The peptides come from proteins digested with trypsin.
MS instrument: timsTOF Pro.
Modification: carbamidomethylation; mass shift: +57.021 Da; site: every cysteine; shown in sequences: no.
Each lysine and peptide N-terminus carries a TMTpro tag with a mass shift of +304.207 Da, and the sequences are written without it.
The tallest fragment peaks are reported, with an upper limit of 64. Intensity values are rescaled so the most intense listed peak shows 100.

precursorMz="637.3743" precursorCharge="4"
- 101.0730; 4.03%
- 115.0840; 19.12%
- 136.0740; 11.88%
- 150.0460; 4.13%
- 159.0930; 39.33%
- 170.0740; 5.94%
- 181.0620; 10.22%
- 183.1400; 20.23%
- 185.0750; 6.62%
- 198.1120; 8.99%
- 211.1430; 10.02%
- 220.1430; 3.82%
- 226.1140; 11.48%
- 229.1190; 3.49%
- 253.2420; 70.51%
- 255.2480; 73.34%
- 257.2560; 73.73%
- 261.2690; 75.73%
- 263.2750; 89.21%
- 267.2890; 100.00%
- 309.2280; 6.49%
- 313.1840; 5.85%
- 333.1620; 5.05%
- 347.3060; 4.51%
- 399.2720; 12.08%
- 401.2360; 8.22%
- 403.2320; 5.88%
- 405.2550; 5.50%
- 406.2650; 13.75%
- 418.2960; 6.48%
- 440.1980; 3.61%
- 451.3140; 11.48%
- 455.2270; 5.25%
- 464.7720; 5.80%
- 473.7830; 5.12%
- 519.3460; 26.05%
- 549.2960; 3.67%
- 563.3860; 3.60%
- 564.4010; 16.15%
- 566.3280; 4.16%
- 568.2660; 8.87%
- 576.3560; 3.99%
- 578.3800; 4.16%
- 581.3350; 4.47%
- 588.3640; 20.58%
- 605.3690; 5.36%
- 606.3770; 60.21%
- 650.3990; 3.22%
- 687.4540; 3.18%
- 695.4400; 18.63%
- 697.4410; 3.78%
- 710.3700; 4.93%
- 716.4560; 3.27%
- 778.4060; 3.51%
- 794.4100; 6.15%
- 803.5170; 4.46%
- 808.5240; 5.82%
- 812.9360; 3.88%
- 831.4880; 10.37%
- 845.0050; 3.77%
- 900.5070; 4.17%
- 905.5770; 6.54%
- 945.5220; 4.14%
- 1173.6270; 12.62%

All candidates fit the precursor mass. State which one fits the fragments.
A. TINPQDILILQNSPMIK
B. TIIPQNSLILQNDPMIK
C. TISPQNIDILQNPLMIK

C, that is, TISPQNIDILQNPLMIK.

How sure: 0.99
Annotated peaks:
b1	406.2650
y1	451.3140
b2	519.3460
y2	564.4010
PQNID internal	568.2660
a3	578.3800
b3-H2O	588.3640
b3	606.3770
y3	695.4400
y4	808.5240
b5	831.4880
y5	905.5770
b6	945.5220
b8	1173.6270